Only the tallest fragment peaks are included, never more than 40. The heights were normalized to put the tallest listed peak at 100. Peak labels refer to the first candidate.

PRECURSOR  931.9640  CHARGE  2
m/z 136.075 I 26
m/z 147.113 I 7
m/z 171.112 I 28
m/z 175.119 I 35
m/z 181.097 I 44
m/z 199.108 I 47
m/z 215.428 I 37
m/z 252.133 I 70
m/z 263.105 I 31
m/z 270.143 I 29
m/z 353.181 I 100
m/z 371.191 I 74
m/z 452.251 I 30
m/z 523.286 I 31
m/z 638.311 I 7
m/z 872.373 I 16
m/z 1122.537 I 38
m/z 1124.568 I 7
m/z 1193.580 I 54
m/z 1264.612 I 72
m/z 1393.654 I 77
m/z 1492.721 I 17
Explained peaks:
ion	m/z
y(1) +K	147.11
y(4) +NYV	523.29
y(5) +D	638.31
y(9)	1122.54
y(10) +A	1193.58
y(11) +A	1264.61
y(12) +E	1393.65
y(13) +V	1492.72
b(2) +PT	199.11
b(3) +A	270.14
b(4) +T	371.19
b(2)-H2O	181.10
b(3)-H2O	252.13
b(4)-H2O	353.18
b(5)-H2O	452.25
a(2)	171.11
immonium Y	136.08
Peptide candidates: {"PTATVEAANEQLDNYVK": "99%"}
Modifications: none
Formula: C80H127N21O30
Calculated monoisotopic mass: 1861.9058 Da
Precursor error: +4.1 ppm
Matched intensity: 86%
Backbone bonds with an ion: 10 of 16
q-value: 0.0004
Precursor neutral mass: 1861.913 Da
Order not shown by the fragments: P1-T2, N9-L12, N14-V16

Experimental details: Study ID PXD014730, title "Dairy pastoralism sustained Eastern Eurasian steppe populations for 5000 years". Conditions of this sample: organism: Homo sapiens (ancient); material: dental calculus; extract: demineralized, SP3 protein extraction. Protein digestion was performed with trypsin. Run on Q Exactive.